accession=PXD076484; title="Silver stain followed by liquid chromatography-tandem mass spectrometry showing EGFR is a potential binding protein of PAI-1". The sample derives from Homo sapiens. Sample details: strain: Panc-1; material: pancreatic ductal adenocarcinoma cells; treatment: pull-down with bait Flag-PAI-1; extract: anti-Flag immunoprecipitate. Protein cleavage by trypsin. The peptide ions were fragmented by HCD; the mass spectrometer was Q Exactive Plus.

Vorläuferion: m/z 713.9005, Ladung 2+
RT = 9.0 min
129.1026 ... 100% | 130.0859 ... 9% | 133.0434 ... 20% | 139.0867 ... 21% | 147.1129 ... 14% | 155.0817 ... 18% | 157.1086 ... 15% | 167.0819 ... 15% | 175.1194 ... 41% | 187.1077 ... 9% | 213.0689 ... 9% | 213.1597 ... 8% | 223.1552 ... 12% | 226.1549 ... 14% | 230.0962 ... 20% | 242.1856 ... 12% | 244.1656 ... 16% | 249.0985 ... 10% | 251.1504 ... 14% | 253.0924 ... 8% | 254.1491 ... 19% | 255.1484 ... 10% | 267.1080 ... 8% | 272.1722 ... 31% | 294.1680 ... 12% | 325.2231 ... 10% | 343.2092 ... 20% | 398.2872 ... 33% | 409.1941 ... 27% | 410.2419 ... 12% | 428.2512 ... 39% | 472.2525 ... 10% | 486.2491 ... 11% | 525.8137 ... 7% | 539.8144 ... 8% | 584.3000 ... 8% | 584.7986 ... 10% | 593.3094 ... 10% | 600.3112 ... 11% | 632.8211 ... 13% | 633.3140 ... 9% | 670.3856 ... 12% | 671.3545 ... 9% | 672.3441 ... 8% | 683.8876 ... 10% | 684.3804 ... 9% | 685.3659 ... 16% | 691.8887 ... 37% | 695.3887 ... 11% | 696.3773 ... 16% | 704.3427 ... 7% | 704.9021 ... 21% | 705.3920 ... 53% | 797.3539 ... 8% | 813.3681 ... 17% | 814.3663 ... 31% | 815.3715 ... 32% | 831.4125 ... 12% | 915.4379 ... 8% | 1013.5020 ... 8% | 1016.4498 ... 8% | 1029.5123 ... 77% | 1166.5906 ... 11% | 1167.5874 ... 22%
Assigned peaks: 175.1194 (y1), 486.2491 (y4), 633.3140 (y5), 831.4125 (y7), 1029.5123 (y9), 593.3094 (y10 2+), 242.1856 (b2), 398.2872 (b3), 539.8144 (b9 2+), 157.1086 (y1-H2O), 915.4379 (y8-NH3), 1167.5874 (y10-H2O), 584.3000 (y10-H2O 2+), 584.7986 (y10-NH3 2+), 704.9021 (p-H2O 2+), 705.3920 (p-NH3 2+)
Rank 1: LKRPTPTFHSSR 99%
Modified residues: none; Source protein: Microtubule-actin cross-linking factor 1, isoforms 6/7 (MACF1, O94854); Precursor neutral mass: 1425.786 Da